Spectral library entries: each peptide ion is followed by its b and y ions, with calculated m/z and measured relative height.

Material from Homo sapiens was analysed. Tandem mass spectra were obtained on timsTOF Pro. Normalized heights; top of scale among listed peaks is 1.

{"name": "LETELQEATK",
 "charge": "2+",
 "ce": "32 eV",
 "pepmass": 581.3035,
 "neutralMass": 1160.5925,
 "peak_list": [[919.473, 1.000, "y8"], [448.240, 0.460, "y4"], [689.383, 0.337, "y6"], [1048.516, 0.264, "y9"], [914.447, 0.241, "b8"], [818.425, 0.234, "y7"], [248.160, 0.217, "y2"], [344.182, 0.217, "b3"], [586.308, 0.191, "b5"], [319.198, 0.160, "y3"], [576.299, 0.137, "y5"]]}

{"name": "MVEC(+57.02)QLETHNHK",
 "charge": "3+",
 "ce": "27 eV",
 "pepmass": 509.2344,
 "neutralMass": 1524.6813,
 "peak_list": [[583.772, 1.000, "y9++"], [503.757, 0.614, "y8++"], [231.116, 0.550, "b2"], [648.294, 0.473, "y10++"], [284.172, 0.373, "y2"], [765.364, 0.368, "y6"], [636.321, 0.314, "y5"], [535.274, 0.291, "y4"], [878.448, 0.259, "y7"], [697.828, 0.250, "y11++"], [1006.506, 0.245, "y8"]]}

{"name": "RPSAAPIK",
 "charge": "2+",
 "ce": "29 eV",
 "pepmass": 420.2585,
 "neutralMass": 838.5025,
 "peak_list": [[483.267, 1.000, "b5"], [412.230, 0.480, "b4"], [683.409, 0.258, "y7"], [580.320, 0.219, "b6"], [341.193, 0.204, "b3"], [693.404, 0.095, "b7"]]}

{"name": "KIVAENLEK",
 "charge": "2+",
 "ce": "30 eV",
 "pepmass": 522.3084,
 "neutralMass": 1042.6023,
 "peak_list": [[703.362, 1.000, "y6"], [802.430, 0.975, "y7"], [412.292, 0.747, "b4"], [632.325, 0.715, "y5"], [541.334, 0.626, "b5"], [503.282, 0.583, "y4"], [341.255, 0.443, "b3"], [915.515, 0.386, "y8"]]}

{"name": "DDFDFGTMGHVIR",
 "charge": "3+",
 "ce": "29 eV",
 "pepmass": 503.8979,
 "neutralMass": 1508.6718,
 "peak_list": [[712.392, 1.000, "y6"], [407.224, 0.774, "y7++"], [524.330, 0.526, "y4"], [581.352, 0.438, "y5"], [509.269, 0.407, "y9++"], [1017.530, 0.407, "y9"], [288.203, 0.403, "y2"], [870.461, 0.394, "y8"], [435.734, 0.389, "y8++"], [387.271, 0.372, "y3"], [813.440, 0.345, "y7"], [1132.557, 0.159, "y10"]]}

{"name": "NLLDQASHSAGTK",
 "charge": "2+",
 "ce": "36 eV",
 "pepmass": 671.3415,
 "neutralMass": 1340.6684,
 "peak_list": [[1001.465, 1.000, "y10"], [600.310, 0.773, "y6"], [341.218, 0.710, "b3"], [758.379, 0.688, "y8"], [966.464, 0.602, "b9"], [1114.549, 0.591, "y11"], [463.251, 0.551, "y5"], [305.182, 0.494, "y3"], [687.342, 0.432, "y7"], [228.134, 0.381, "b2"], [886.438, 0.261, "y9"]]}

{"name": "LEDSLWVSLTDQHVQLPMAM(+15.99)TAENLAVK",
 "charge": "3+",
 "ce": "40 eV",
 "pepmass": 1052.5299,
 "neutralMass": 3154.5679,
 "peak_list": [[1144.589, 1.000, "b10"], [646.323, 0.986, "y12++"], [1157.083, 0.680, "y21++"], [843.425, 0.673, "b7"], [1457.228, 0.640, "y26++"], [876.434, 0.571, "b15++"], [1291.638, 0.497, "y12"], [744.356, 0.476, "b6"], [930.457, 0.347, "b8"]]}

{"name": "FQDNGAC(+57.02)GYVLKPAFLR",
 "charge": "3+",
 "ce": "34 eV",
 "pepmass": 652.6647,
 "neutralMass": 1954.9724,
 "peak_list": [[726.395, 1.000, "y13++"], [603.361, 0.815, "y5"], [1323.724, 0.745, "y11"], [288.203, 0.696, "y2"], [844.540, 0.641, "y7"], [1106.672, 0.625, "y9"], [662.366, 0.598, "y11++"], [677.316, 0.565, "b12++"], [840.930, 0.516, "y15++"], [506.309, 0.484, "y4"], [943.609, 0.473, "y8"], [697.884, 0.467, "y12++"], [1013.378, 0.424, "b9"], [391.161, 0.418, "b3"], [1163.693, 0.391, "y10"], [783.417, 0.359, "y14++"], [731.456, 0.353, "y6"], [891.438, 0.315, "b16++"], [562.226, 0.293, "b5"]]}

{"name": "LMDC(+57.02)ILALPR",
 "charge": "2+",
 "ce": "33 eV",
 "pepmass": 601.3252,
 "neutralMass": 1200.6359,
 "peak_list": [[569.377, 1.000, "y5"], [360.159, 0.947, "b3"], [385.256, 0.869, "y3"], [842.492, 0.710, "y7"], [957.519, 0.710, "y8"], [456.293, 0.675, "y4"], [682.461, 0.605, "y6"], [520.189, 0.509, "b4"], [1088.559, 0.500, "y9"]]}

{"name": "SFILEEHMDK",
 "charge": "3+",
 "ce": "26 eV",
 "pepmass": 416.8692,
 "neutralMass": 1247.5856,
 "peak_list": [[788.324, 1.000, "y6"], [530.239, 0.977, "y4"], [451.208, 0.860, "y7++"], [393.180, 0.698, "y3"], [901.408, 0.395, "y7"], [659.282, 0.310, "y5"]]}

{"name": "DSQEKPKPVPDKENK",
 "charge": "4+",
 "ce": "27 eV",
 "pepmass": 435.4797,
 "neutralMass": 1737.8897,
 "peak_list": [[730.373, 1.000, "y6"], [518.293, 0.650, "y4"], [343.161, 0.469, "b6++"], [365.690, 0.352, "y6++"], [576.325, 0.327, "y10++"], [415.224, 0.310, "y7++"], [926.494, 0.293, "y8"], [455.735, 0.287, "b8++"], [261.156, 0.261, "y2"], [527.798, 0.247, "y9++"], [633.320, 0.244, "y5"], [910.463, 0.239, "b8"], [685.315, 0.202, "b6"], [829.441, 0.202, "y7"], [390.198, 0.179, "y3"], [1151.642, 0.173, "y10"], [460.167, 0.156, "b4"], [1009.531, 0.122, "b9"]]}

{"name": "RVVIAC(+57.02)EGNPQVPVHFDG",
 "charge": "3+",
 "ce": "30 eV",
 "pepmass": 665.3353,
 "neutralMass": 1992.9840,
 "peak_list": [[336.161, 1.000, "y6++"], [498.251, 0.854, "y9++"], [468.329, 0.731, "b4"], [671.315, 0.639, "y6"], [256.177, 0.573, "b2"], [828.440, 0.573, "b7"], [539.366, 0.516, "b5"], [885.461, 0.449, "b8"], [995.495, 0.436, "y9"], [898.442, 0.414, "y8"], [902.470, 0.388, "b16++"], [999.504, 0.379, "b9"], [1323.684, 0.375, "b12"], [662.346, 0.353, "b12++"], [338.135, 0.344, "y3"], [770.383, 0.317, "y7"], [574.262, 0.291, "y5"], [1109.537, 0.291, "y10"], [1166.559, 0.282, "y11"], [699.397, 0.220, "b6"], [475.194, 0.216, "y4"]]}

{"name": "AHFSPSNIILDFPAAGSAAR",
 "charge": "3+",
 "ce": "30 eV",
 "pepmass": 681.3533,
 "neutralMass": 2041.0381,
 "peak_list": [[532.284, 1.000, "y6"], [962.469, 0.944, "y10"], [404.225, 0.860, "y4"], [847.442, 0.841, "y9"], [854.416, 0.841, "b8"], [700.374, 0.832, "y8"], [800.428, 0.748, "y16++"], [603.321, 0.691, "y7"], [1195.611, 0.673, "b11"], [967.500, 0.607, "b9"], [1075.553, 0.598, "y11"], [461.247, 0.215, "y5"], [741.331, 0.187, "b7"], [627.289, 0.112, "b6"]]}